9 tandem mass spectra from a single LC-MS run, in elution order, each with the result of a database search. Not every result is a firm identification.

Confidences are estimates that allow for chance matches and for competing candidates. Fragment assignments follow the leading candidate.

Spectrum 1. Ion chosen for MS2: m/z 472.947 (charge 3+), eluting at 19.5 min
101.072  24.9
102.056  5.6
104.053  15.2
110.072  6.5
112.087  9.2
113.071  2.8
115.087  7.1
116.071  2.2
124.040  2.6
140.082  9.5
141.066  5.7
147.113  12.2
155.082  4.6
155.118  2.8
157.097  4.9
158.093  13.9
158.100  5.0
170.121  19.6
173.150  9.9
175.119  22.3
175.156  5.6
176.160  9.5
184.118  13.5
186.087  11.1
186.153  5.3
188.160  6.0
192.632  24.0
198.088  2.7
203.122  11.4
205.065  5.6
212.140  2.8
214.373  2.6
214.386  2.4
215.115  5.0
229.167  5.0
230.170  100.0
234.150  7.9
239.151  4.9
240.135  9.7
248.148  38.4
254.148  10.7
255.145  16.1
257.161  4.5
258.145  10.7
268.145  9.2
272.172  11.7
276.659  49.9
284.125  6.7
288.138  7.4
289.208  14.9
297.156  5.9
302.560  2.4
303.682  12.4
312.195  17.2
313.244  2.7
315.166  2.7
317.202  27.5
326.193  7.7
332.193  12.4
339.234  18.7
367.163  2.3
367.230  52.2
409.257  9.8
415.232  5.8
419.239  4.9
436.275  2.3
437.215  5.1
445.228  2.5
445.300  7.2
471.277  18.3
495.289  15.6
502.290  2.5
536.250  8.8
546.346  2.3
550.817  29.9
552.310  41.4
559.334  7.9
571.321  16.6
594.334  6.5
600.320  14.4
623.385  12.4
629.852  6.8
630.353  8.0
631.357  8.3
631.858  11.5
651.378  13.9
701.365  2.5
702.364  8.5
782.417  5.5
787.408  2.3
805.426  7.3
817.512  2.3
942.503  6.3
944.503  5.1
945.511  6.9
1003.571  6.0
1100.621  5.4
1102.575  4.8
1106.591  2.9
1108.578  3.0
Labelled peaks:
y1 +R	175.119
y2 +P	272.172
y5 +TSK[TMT6plex]	817.512
y5++	409.257
y7 +GE	1003.571
y7++	502.290
y8 +P	1100.621
y8++	550.817
b1 +[TMT6plex]-S	317.202
b3 +PG	471.277
b4 +E	600.320
b5 +T	701.365
y1-NH3	158.093
y2-NH3	255.145
a1	289.208
imm E	102.056
imm R-NH3	112.087
intact tag	230.170
Rank 1: [TMT6plex]-SPGETSK[TMT6plex]PR (confidence 99%)
Matched intensity: 28%
Protein's organism: Mus musculus

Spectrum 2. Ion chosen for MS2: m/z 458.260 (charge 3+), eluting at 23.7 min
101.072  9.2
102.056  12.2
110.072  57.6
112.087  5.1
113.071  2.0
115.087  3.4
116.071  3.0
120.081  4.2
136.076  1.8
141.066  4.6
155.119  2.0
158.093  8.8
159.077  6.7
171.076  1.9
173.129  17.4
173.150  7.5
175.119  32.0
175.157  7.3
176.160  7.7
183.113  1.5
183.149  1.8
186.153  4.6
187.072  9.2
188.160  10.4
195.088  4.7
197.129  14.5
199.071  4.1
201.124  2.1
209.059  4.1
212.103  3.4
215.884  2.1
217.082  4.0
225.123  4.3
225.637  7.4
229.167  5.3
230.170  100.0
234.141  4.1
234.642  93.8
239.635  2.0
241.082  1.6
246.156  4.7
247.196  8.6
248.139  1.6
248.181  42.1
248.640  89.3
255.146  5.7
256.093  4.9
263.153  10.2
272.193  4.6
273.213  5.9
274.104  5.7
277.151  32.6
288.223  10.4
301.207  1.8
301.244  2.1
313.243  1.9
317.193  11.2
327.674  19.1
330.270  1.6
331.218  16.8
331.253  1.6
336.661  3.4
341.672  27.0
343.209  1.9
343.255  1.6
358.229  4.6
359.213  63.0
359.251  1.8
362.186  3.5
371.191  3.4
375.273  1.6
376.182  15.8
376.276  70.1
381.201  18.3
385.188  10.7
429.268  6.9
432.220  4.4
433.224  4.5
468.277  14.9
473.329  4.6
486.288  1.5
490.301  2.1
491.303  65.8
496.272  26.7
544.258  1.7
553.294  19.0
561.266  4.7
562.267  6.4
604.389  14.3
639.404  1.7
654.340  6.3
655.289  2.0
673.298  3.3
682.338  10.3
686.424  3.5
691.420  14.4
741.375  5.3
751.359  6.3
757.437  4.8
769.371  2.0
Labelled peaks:
y1 +K[TMT6plex]	376.276
y2 +D	491.303
y2++	246.156
y3 +L	604.389
y4 +S	691.420
b1 +[TMT6plex]-E	359.213
b2 +H	496.272
b2++	248.640
b3 +G	553.294
b3++	277.151
b4 +E	682.338
b4++	341.672
b5 +S	769.371
b5++	385.188
y1-NH3	359.251
b2-H2O++	239.635
b5-H2O	751.359
b5-H2O++	376.182
a1	331.218
a2	468.277
a4	654.340
a5	741.375
int. GE-CO	159.077
int. SL-CO	173.129
int. SL-H2O	183.113
int. GE	187.072
int. HG	195.088
int. ES-H2O	199.071
int. SL	201.124
int. ES	217.082
int. GES-H2O	256.093
int. GES	274.104
imm E	102.056
imm H	110.072
intact tag	230.170
Rank 1: [TMT6plex]-EHGESLDK[TMT6plex] (confidence 90%)
Matched intensity: 61%
Protein's organism: Mus musculus

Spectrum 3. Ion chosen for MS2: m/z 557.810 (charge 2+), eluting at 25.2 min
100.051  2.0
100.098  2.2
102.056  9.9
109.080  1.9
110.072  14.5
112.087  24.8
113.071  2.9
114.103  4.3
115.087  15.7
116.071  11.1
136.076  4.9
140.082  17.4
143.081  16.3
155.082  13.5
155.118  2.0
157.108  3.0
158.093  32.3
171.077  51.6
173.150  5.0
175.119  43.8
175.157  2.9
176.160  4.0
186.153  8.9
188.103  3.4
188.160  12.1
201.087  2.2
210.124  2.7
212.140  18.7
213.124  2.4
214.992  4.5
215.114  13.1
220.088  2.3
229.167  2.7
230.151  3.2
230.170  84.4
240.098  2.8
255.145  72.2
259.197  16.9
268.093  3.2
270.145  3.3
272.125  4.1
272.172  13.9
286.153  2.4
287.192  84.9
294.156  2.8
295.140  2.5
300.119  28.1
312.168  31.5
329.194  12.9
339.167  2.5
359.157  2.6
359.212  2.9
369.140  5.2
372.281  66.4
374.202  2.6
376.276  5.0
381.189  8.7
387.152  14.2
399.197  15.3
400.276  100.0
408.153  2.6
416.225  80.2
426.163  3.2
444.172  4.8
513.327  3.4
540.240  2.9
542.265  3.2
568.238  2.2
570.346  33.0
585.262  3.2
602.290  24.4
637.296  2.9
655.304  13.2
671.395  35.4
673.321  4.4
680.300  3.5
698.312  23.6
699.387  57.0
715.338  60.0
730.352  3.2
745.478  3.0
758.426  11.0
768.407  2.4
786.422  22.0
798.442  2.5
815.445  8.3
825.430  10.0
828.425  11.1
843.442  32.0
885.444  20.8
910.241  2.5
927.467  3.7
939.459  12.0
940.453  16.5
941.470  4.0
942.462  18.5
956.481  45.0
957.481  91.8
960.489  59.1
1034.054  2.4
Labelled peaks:
y1 +R	175.119
y2 +P	272.172
y3 +G	329.194
y4 +S	416.225
y6 +GE	602.290
y7 +P[Oxidation]	715.338
y8 +L	828.425
b1 +[TMT6plex]-G	287.192
b2 +L	400.276
b3 +P[Oxidation]	513.327
b4 +G	570.346
b5 +E	699.387
b6 +S	786.422
b7 +G	843.442
y1-H2O	157.108
y1-NH3	158.093
y2-NH3	255.145
y3-NH3	312.168
y4-NH3	399.197
y6-NH3	585.262
y7-NH3	698.312
b6-H2O	768.407
b7-H2O	825.430
a1	259.197
a2	372.281
a5	671.395
a6	758.426
a7	815.445
int. P[Oxidation]G-CO	143.081
int. GP	155.082
int. P[Oxidation]G	171.077
int. P[Oxidation]GE	300.119
int. P[Oxidation]GES	387.152
int. P[Oxidation]GESG	444.172
imm E	102.056
imm R-NH3	112.087
intact tag	230.170
Rank 1: [TMT6plex]-GLP[Oxidation]GESGPR (confidence 90%)
Matched intensity: 68%
Protein's organism: Mus musculus

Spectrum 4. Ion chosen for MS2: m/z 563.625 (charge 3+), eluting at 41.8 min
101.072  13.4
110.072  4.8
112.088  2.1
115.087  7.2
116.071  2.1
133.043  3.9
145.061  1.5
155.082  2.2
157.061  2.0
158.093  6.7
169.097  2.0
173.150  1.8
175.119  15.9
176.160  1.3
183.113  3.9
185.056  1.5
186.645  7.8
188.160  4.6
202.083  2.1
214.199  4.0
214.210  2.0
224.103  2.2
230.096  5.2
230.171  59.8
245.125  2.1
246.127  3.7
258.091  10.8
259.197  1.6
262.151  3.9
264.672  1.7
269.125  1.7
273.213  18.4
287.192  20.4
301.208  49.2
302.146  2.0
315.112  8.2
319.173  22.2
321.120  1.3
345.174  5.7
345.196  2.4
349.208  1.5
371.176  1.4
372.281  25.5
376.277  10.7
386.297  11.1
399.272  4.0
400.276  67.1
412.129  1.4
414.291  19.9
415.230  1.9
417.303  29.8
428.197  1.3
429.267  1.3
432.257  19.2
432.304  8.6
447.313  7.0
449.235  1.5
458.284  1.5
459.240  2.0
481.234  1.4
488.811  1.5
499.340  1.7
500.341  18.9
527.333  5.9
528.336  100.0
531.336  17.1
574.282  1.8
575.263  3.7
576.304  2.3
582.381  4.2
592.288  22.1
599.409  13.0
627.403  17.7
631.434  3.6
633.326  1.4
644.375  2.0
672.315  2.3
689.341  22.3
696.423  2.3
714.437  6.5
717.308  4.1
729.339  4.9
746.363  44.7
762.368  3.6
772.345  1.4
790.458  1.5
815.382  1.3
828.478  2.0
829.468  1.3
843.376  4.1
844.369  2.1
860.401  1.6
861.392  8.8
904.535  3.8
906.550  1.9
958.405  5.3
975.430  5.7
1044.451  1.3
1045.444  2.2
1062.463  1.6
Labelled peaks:
y1 +R	175.119
y2 +S	262.151
y3 +G	319.173
y4 +L	432.257
y5 +C[Carbamidomethyl]	592.288
y6 +P	689.341
y6++	345.174
y7 +G	746.363
y8 +N[Deamidated]	861.392
y9 +N	975.430
y10 +S	1062.463
b1 +[TMT6plex]-G	287.192
b2 +I	400.276
b3 +Q	528.336
b4 +V	627.403
b5 +S	714.437
b6 +N	828.478
y1-NH3	158.093
y2-NH3	245.125
y3-NH3	302.146
y4-NH3	415.230
y5-H2O	574.282
y5-NH3	575.263
y6-NH3	672.315
y7-NH3	729.339
y8-H2O	843.376
y8-NH3	844.369
y9-NH3	958.405
y10-H2O	1044.451
y10-NH3	1045.444
b5-H2O	696.423
a1	259.197
a2	372.281
a3	500.341
a4	599.409
int. GS	145.061
int. GP	155.082
int. SN	202.083
int. PC[Carbamidomethyl]-CO	230.096
int. PC[Carbamidomethyl]	258.091
int. GPC[Carbamidomethyl]	315.112
int. PC[Carbamidomethyl]L	371.176
int. GPC[Carbamidomethyl]L	428.197
imm Q	101.072
imm R-NH3	112.088
imm C(cam)	133.043
intact tag	230.171
Rank 1: [TMT6plex]-GIQVSNN[Deamidated]GPC[Carbamidomethyl]LGSR (confidence 99%)
Matched intensity: 68%
Protein's organism: Mus musculus

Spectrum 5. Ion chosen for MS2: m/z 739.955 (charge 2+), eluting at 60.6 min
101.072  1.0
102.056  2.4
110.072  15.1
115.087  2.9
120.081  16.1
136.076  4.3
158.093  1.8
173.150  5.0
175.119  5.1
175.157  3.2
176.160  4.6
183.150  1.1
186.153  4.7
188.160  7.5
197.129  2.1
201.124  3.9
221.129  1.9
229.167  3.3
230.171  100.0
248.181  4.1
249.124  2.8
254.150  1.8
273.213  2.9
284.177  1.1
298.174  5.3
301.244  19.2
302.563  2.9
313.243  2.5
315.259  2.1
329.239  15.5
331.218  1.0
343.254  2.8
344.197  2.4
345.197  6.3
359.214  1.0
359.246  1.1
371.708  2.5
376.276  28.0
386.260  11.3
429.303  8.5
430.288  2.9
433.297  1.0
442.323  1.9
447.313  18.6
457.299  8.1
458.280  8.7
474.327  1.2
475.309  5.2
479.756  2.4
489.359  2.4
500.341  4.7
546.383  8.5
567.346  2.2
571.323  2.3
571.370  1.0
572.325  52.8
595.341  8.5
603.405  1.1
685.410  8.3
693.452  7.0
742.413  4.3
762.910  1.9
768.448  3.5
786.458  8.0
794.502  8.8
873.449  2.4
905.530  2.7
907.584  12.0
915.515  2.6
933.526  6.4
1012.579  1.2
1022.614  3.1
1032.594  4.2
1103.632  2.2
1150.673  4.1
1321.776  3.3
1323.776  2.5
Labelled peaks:
y1 +K[TMT6plex]	376.276
y2 +A	447.313
y3 +V	546.383
y4 +F	693.452
y5 +T	794.502
y6 +I	907.584
y7 +N[Deamidated]	1022.614
y9 +GA	1150.673
b1 +[TMT6plex]-V	329.239
b2 +G	386.260
b3 +A	457.299
b4 +N[Deamidated]	572.325
b5 +I	685.410
b6 +T	786.458
b7 +F	933.526
b8 +V	1032.594
b9 +A	1103.632
y1-NH3	359.246
y2-NH3	430.288
b6-H2O	768.448
b7-H2O	915.515
a1	301.244
a3	429.303
a7	905.530
int. TF-CO	221.129
int. TF	249.124
imm F	120.081
intact tag	230.171
Rank 1: [TMT6plex]-VGAN[Deamidated]ITFVAK[TMT6plex] (confidence 99%)
Matched intensity: 69%
Protein's organism: Mus musculus

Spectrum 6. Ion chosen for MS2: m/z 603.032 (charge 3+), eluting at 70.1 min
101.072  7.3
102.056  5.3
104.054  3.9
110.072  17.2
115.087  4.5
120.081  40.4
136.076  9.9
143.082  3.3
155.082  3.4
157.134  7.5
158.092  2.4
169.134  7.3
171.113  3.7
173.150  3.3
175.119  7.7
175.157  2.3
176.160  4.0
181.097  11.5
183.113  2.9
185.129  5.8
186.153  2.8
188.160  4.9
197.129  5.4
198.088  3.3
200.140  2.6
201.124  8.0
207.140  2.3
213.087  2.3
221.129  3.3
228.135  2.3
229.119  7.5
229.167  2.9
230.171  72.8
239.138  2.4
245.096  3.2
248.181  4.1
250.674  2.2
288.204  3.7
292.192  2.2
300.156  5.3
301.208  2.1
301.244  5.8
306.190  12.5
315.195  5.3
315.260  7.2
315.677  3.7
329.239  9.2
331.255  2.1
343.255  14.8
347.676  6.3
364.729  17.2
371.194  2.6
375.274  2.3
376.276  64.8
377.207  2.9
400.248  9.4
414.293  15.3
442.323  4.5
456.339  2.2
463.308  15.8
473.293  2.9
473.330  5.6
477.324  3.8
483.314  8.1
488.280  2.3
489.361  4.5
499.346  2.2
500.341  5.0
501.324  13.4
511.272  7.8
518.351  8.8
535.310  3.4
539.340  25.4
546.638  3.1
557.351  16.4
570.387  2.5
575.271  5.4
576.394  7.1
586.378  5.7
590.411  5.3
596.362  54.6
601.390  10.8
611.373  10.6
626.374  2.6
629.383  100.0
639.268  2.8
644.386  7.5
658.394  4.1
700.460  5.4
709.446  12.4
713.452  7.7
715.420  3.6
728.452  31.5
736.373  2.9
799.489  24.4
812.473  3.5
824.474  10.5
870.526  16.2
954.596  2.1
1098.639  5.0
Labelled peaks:
y1 +K[TMT6plex]	376.276
y2 +Y	539.340
y3 +G	596.362
y4 +L	709.446
y5 +D	824.474
b1 +[TMT6plex]-I	343.255
b2 +A	414.293
b3 +S	501.324
b4 +Q	629.383
b5 +V	728.452
b6 +A	799.489
b7 +A	870.526
b9 +LD	1098.639
b3-H2O	483.314
b4-H2O	611.373
a1	315.260
a3	473.330
a4	601.390
a5	700.460
int. AA-CO	115.087
int. AA	143.082
int. AL-CO	157.134
int. VA	171.113
int. AL	185.129
int. QV-CO	200.140
int. LD-CO	201.124
int. QV	228.135
int. LD	229.119
int. ALD	300.156
int. AALD	371.194
imm Q	101.072
imm Y	136.076
intact tag	230.171
Rank 1: [TMT6plex]-IASQVAALDLGYK[TMT6plex] (confidence 99%)
Matched intensity: 60%
Protein's organism: Mus musculus

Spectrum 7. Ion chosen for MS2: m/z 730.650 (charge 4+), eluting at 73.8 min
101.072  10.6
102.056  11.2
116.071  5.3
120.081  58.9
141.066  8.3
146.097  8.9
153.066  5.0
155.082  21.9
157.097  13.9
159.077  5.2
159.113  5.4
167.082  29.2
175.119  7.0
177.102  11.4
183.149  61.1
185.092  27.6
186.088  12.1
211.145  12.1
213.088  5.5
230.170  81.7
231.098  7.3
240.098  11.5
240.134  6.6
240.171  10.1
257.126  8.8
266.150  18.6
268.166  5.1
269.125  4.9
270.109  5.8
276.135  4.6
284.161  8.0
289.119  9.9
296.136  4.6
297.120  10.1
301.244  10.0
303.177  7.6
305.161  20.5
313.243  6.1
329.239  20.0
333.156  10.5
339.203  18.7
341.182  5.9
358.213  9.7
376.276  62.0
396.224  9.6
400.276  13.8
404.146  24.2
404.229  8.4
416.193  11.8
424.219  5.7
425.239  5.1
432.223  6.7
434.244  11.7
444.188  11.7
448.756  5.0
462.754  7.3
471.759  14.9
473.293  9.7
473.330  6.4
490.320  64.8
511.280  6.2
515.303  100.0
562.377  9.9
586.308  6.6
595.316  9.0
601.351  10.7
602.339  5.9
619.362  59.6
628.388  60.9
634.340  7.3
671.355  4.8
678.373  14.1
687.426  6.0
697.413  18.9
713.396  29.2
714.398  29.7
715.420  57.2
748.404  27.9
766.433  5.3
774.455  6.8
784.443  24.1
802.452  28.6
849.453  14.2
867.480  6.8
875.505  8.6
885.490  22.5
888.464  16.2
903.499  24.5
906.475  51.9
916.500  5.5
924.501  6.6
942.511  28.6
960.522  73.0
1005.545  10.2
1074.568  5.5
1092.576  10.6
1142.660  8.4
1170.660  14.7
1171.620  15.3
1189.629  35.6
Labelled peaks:
y1 +K[TMT6plex]	376.276
y2 +N	490.320
y3 +E	619.362
y4 +E	748.404
y5 +T	849.453
y6 +G	906.475
y7 +V	1005.545
y8 +S	1092.576
y9 +P	1189.629
y9++	595.316
b1 +[TMT6plex]-V	329.239
b2 +A	400.276
b3 +D	515.303
b4 +L	628.388
b5 +S	715.420
b6 +S	802.452
b7 +T	903.499
b8 +G	960.522
b10 +PI	1170.660
y2-NH3	473.293
y3-H2O	601.351
y3-NH3	602.339
y6-H2O	888.464
y8-H2O	1074.568
y9-H2O	1171.620
y9-H2O++	586.308
b5-H2O	697.413
b6-H2O	784.443
b7-H2O	885.490
b8-H2O	942.511
a1	301.244
a5	687.426
a6	774.455
a7	875.505
a10	1142.660
int. TG-H2O	141.066
int. GP	155.082
int. VG	157.097
int. TG	159.077
int. PS-H2O	167.082
int. PI-CO	183.149
int. PS	185.092
int. QG	186.088
int. PI	211.145
int. TE-H2O	213.088
int. TE	231.098
int. QGA	257.126
int. VPS-H2O	266.150
int. GPI	268.166
int. AGF	276.135
int. VPS	284.161
int. GAGF	333.156
int. PIQ	339.203
int. PSVG	341.182
int. GPIQ	396.224
imm Q	101.072
imm E	102.056
imm F	120.081
intact tag	230.170
Rank 1: [TMT6plex]-VADLSSTGPIQGAGFVPSVGTEENK[TMT6plex] selected as M+1 (confidence 99%)
Matched intensity: 78%
Protein's organism: Mus musculus

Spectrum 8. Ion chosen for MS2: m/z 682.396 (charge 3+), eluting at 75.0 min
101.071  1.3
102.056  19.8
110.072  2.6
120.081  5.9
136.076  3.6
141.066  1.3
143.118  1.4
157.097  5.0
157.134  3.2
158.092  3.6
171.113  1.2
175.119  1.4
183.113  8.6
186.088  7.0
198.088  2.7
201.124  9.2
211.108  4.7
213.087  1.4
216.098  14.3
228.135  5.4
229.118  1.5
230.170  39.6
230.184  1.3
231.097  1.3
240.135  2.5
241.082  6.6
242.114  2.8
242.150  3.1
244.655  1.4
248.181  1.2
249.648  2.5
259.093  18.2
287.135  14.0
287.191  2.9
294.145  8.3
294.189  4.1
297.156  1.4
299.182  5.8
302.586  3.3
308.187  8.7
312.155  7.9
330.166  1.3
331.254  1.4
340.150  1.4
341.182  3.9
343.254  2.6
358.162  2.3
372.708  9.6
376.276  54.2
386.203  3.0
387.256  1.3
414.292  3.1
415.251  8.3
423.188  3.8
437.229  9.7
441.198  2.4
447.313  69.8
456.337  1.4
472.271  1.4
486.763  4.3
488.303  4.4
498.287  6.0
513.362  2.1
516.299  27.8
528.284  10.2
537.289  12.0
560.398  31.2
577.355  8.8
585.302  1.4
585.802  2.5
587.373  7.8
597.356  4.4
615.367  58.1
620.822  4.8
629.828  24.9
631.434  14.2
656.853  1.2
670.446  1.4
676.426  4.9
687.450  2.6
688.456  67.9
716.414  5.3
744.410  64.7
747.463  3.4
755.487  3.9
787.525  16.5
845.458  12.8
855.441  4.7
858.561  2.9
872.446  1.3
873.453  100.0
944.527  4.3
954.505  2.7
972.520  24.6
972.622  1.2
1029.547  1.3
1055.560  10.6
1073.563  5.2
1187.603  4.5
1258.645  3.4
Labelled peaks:
y1 +K[TMT6plex]	376.276
y2 +A	447.313
y3 +L	560.398
y4 +A	631.434
y5 +G	688.456
y6 +V	787.525
y7 +A	858.561
b1 +[TMT6plex]-G	287.191
b2 +Q	415.251
b3 +T	516.299
b4 +V	615.367
b5 +E	744.410
b6 +Q[Deamidated]	873.453
b7 +V	972.520
b8 +T	1073.563
b9 +N	1187.603
b10 +A	1258.645
b3-H2O	498.287
b4-H2O	597.356
b6-H2O	855.441
b7-H2O	954.505
b8-H2O	1055.560
a2	387.256
a3	488.303
a4	587.373
a5	716.414
a6	845.458
a7	944.527
int. AV-CO	143.118
int. VG	157.097
int. NA-CO	158.092
int. AV	171.113
int. TV-H2O	183.113
int. NA	186.088
int. TN-H2O	198.088
int. TV	201.124
int. VE-H2O	211.108
int. TN	216.098
int. AVG	228.135
int. VE	229.118
int. EQ[Deamidated]-CO	231.097
int. EQ[Deamidated]-H2O	241.082
int. GAL	242.150
int. EQ[Deamidated]	259.093
int. TNA	287.135
int. TVE-H2O	312.155
int. TVE	330.166
int. VEQ[Deamidated]-H2O	340.150
int. VEQ[Deamidated]	358.162
int. VTNA	386.203
imm Q	101.071
imm E	102.056
intact tag	230.170
Rank 1: [TMT6plex]-GQTVEQ[Deamidated]VTNAVGALAK[TMT6plex] (confidence 99%)
Matched intensity: 81%
Protein's organism: Mus musculus

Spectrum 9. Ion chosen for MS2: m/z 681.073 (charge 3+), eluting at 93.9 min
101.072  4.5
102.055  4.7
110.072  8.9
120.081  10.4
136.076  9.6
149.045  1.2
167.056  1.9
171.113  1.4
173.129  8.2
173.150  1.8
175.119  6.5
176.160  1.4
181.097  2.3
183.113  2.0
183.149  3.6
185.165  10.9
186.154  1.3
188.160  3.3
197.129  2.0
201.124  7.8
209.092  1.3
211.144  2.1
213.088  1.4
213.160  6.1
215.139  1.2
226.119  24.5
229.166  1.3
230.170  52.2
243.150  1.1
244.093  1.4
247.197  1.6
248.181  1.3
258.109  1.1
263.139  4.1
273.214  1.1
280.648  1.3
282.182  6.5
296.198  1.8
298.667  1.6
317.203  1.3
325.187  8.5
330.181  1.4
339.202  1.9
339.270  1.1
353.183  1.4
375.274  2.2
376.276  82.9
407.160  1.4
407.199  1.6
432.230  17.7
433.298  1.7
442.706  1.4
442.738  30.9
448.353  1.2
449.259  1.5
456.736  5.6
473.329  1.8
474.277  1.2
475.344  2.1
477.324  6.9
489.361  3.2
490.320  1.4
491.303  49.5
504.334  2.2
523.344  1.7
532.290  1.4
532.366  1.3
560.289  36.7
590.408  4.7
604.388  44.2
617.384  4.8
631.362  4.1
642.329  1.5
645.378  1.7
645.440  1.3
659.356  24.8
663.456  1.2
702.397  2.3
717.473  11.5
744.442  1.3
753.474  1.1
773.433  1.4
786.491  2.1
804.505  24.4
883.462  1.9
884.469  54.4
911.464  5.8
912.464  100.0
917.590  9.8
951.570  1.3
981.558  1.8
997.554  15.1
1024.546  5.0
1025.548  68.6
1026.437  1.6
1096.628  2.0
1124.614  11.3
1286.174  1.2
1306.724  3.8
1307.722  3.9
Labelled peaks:
y1 +K[TMT6plex]	376.276
y2 +D	491.303
y3 +L	604.388
y4 +L	717.473
y5 +S	804.505
y6 +L	917.590
b1 +[TMT6plex]-S	317.203
b2 +D	432.230
b3 +Q	560.289
b4 +V	659.356
b7 +N[Ammonia-loss]GV	912.464
b8 +L	1025.548
b9 +V	1124.614
y2-NH3	474.277
y5-H2O	786.491
b4-NH3	642.329
b11-H2O	1306.724
a3	532.290
a4	631.362
a7	884.469
a8	997.554
a9	1096.628
int. LS-CO	173.129
int. LS-H2O	183.113
int. VL-CO	185.165
int. LS	201.124
int. VL	213.160
int. DQ	244.093
int. VN[Ammonia-loss]GV	353.183
imm Q	101.072
intact tag	230.170
b11-H2O 13C	1307.722
Rank 1: [TMT6plex]-SDQVN[Ammonia-loss]GVLVLSLLDK[TMT6plex] (confidence 75%) / something unlisted (confidence 25%)

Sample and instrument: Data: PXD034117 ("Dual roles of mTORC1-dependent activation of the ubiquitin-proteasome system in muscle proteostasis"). Source organism: Mus musculus. Conditions of this sample: material: skeletal muscle. Protein digestion was performed with trypsin. Acquisition was done on Q Exactive HF.